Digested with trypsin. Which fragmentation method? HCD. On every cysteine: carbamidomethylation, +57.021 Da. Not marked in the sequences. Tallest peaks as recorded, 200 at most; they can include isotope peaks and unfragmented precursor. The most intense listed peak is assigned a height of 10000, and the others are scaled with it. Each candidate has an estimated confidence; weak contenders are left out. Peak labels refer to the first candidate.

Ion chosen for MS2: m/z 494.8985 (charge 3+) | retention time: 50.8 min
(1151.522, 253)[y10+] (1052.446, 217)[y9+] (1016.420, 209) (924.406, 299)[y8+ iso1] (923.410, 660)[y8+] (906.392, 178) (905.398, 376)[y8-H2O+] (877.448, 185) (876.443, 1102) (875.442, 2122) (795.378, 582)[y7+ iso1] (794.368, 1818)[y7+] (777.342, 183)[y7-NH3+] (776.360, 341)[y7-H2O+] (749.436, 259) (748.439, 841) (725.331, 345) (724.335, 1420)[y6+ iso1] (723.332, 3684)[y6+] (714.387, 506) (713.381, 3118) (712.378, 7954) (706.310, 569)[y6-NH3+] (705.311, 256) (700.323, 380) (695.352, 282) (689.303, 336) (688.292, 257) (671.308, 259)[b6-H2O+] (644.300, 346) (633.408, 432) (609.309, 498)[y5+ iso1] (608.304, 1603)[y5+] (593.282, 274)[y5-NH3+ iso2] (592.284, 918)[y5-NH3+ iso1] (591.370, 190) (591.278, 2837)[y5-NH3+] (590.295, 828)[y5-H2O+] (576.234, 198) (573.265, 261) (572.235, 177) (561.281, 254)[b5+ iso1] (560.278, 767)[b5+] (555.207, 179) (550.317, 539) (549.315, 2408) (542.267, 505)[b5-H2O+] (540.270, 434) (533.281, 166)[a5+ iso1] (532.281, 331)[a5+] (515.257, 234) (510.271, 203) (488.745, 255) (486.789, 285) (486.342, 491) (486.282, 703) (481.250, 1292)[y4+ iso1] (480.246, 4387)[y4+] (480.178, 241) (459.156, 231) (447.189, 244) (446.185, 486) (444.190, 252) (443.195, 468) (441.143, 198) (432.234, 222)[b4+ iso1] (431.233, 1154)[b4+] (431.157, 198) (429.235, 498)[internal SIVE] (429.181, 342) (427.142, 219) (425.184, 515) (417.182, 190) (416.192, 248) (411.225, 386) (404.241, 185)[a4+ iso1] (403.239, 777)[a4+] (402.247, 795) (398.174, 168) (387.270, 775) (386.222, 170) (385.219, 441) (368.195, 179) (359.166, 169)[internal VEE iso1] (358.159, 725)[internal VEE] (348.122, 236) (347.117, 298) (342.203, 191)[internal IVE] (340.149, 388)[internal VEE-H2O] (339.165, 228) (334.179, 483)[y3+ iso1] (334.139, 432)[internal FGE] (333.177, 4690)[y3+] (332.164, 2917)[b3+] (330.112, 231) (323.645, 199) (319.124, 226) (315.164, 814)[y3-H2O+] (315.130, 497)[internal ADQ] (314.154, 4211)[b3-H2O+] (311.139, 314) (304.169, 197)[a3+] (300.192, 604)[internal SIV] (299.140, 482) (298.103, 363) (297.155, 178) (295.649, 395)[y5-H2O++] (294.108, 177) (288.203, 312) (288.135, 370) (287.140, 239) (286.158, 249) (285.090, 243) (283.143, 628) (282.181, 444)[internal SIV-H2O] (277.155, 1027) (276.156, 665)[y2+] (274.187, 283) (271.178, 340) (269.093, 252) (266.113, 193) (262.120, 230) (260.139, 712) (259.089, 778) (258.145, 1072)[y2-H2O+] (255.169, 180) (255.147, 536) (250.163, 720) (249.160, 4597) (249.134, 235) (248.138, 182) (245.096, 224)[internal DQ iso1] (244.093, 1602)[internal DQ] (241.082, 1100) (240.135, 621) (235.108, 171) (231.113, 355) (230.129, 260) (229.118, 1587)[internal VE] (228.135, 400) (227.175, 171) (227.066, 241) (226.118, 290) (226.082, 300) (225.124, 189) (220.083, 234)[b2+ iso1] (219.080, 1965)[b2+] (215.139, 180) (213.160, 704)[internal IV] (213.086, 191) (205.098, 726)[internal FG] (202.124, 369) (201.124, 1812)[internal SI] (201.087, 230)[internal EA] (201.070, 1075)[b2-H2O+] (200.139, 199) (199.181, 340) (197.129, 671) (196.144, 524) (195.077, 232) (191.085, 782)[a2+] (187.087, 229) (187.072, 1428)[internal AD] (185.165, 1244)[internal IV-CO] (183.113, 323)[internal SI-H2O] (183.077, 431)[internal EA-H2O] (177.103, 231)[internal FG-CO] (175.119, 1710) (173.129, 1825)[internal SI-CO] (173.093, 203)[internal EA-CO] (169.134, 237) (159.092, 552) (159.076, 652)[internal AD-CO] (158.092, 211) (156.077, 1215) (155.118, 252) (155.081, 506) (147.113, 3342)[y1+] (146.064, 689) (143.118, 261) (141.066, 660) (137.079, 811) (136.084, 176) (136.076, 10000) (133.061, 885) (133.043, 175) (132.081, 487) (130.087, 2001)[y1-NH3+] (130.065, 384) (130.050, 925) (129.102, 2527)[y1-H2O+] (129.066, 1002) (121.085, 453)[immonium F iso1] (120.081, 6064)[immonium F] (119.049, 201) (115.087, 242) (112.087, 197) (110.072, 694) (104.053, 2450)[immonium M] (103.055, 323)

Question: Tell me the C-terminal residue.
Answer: The residue is lysine (K).

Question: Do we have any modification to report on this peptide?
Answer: No, nothing to report.

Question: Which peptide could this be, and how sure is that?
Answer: MSIVEEADQFGEK, 99%
Probably mixed in: QLDFVIVR [z=2] - y1+ 175.119; y2+ 274.187; y3+ 387.270; y4+ 486.342; y5+ 633.408; y6+ 748.439